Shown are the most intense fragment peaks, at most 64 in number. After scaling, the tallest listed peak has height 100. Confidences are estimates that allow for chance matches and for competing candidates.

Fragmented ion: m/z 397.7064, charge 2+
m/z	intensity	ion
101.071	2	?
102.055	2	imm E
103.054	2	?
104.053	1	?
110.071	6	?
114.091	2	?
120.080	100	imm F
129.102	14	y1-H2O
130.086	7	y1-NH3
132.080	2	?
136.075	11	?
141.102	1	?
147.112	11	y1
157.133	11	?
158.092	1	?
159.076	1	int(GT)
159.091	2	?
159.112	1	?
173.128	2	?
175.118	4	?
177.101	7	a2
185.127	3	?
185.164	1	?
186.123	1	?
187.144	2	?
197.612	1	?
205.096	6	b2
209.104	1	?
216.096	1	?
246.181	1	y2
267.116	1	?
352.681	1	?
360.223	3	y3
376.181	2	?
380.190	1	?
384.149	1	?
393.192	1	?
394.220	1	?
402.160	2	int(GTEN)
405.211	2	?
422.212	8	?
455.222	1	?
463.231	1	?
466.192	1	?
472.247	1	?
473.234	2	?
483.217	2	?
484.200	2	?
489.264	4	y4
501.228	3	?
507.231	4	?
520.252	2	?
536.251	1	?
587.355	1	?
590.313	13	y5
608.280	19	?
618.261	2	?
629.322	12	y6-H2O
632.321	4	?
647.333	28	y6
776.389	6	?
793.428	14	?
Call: FGTENVK
How sure: 99%
Other possibilities: none
PTMs: none
Precursor mass error: +1.5 ppm
Share of listed intensity explained: 60%
Bonds covered: 6 of 6
Protein: Dedicator of cytokinesis protein 11 (DOCK11, Q5JSL3)
Residues: 1807-1813
Taxon: Homo sapiens
Order taken from the database: none

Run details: The biological source of the sample is Homo sapiens. The peptides come from proteins digested with trypsin. Instrument used: Q Exactive. Fragments with a clear isotope pattern were recalculated as singly charged ions.